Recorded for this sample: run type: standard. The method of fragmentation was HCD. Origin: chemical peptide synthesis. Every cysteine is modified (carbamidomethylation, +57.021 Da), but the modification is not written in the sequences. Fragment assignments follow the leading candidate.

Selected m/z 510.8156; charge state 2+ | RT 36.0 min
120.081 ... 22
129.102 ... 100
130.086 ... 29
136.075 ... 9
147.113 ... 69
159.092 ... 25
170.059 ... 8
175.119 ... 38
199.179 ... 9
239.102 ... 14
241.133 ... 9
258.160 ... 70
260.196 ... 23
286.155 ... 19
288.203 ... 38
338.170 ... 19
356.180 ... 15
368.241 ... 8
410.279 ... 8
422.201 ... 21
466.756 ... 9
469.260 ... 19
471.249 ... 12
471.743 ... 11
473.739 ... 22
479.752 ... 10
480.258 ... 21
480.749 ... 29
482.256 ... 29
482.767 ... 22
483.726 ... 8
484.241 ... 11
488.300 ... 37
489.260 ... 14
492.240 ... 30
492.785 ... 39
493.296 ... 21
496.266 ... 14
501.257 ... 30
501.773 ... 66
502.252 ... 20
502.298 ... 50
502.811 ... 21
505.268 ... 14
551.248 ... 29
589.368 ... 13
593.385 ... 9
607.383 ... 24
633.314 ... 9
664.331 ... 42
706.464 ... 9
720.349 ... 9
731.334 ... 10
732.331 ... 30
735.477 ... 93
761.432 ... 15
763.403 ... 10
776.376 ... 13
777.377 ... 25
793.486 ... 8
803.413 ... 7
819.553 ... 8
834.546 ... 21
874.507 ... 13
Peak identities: 147.113: y1, 260.196: y2, 607.383: y5, 735.477: y6, 368.241: y6^2+, 834.546: y7, 286.155: b2, 761.432: b6, 129.102: y1-18, 130.086: y1-17, 589.368: y5-18, 258.160: a2, 502.298: prec-17^2+, 120.081: imm(F), 159.092: imm(W)
ID: WVKTVFLK
Match confidence: 98%
Mods: none
Calculated monoisotopic mass: 1019.6168 Da
Precursor error: -0.1 ppm
Observed mass: 1019.617 Da
Order taken from the database: T4-F6